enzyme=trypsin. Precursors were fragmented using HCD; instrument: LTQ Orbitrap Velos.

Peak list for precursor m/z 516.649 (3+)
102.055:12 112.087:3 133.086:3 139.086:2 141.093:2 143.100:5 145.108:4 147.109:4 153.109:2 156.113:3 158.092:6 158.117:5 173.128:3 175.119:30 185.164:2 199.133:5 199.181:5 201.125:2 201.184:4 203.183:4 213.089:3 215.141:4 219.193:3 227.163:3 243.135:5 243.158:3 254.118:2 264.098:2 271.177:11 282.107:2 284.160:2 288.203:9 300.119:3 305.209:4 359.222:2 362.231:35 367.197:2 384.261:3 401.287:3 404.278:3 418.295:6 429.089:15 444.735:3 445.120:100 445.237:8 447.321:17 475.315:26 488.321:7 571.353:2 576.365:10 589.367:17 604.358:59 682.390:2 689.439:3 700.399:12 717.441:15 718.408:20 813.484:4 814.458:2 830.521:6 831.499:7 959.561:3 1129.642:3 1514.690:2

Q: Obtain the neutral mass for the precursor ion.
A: Result 1546.925 Da; calc: (m/z − 1.00728) × 3.

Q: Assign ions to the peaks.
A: 175.119 y_1 +R | 288.203 y_2 +L | 401.287 y_3 +L | 488.321 y_4 +S | 589.367 y_5 +T | 718.408 y_6 +E | 831.499 y_7 +L | 362.231 b_1 +[iTRAQ8plex]-G | 475.315 b_2 +L | 604.358 b_3 +E | 717.441 b_4 +L | 830.521 b_5 +L | 959.561 b_6 +E | 158.092 y_1-NH3 | 271.177 y_2-NH3 | 384.261 y_3-NH3 | 571.353 y_5-H2O | 700.399 y_6-H2O | 813.484 y_7-H2O | 814.458 y_7-NH3 | 1129.642 b_8-H2O | 447.321 a_2 | 576.365 a_3 | 689.439 a_4 | 173.128 internal-SL-CO | 201.125 internal-SL | 215.141 internal-LE-CO | 243.135 internal-LE | 102.055 immonium E | 112.087 immonium R-NH3 | 305.209 tag ion

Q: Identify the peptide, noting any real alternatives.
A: [iTRAQ8plex]-GLELLETSLLR
Match probability: 0.99
Close rivals: none in contention

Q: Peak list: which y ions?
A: y1, y2, y3, y4, y5, y6 and y7.

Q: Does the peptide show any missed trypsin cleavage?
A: None present.

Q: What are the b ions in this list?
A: b1, b2, b3, b4, b5 and b6.

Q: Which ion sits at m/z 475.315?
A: The peak at m/z 475.315 is assigned to b_2, which represents the first 2 residues (GL), charge 1+.